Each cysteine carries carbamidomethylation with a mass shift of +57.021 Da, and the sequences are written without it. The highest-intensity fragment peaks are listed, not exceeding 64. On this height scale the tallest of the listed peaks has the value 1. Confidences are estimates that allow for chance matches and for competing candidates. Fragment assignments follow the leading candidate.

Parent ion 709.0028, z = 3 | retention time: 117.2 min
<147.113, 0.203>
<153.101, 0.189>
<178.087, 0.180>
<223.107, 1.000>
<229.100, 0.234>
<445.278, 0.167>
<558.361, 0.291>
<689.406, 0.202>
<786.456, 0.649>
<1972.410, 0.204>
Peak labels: y1 +K at 147.113; y4 +ANL at 445.278; y5 +L at 558.361; y6 +M at 689.406; y7 +P at 786.456; a2 at 223.107; int PM at 229.100
Putative peptide: SYGTFDDTFYAAPMLANLK (good, 90%)
Modifications: none
Calculated monoisotopic mass: 2123.9874 Da
Mass error: -0.4 ppm
Precursor neutral mass: 2123.987 Da
Order taken from the database: S1-A12, A16-L18

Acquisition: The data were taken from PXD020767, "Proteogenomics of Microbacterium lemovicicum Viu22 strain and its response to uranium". Sample from Microbacterium sp. LEw-1055. For digestion, trypsin was used. The instrument used was Q Exactive HF.